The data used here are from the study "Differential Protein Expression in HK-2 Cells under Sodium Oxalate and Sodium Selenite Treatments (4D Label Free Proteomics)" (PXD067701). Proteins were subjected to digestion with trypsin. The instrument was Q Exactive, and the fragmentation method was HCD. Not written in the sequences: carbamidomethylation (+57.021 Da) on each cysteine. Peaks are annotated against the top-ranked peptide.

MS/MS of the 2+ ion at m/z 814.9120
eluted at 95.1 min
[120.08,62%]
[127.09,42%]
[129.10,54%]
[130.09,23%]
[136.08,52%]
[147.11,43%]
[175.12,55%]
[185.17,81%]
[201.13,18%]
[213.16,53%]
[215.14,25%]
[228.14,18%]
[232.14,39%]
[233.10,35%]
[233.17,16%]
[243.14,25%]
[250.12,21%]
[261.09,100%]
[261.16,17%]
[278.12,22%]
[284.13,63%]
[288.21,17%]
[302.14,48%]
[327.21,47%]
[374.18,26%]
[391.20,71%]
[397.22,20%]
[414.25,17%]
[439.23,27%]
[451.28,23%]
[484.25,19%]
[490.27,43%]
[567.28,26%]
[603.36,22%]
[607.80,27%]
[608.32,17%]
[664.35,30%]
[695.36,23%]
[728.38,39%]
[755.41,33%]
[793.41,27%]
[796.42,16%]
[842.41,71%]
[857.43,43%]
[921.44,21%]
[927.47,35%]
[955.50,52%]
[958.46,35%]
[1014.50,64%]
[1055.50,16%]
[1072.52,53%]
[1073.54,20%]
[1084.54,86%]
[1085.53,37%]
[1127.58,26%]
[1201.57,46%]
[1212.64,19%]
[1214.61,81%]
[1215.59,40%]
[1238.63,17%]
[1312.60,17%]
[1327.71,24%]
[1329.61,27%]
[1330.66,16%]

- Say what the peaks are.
  m/z 175.12: y1
m/z 232.14: y2
m/z 755.41: y6
m/z 927.47: y8
m/z 1014.50: y9
m/z 1127.58: y10
m/z 1214.61: y11
m/z 607.80: y11 2+
m/z 1327.71: y12
m/z 664.35: y12 2+
m/z 302.14: b3
m/z 284.13: b3-H2O
m/z 397.22: b4-H2O

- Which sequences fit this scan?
  DSVISLSGDHCIIGR
Confidence: 0.90

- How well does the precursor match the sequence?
  theoretical_mz=814.9067; error=+6.5 ppm.

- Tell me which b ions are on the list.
  b3.

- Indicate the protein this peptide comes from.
  Superoxide dismutase [Cu-Zn] (SOD1, P00441), residues 102 to 116.

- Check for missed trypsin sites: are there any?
  No missed sites.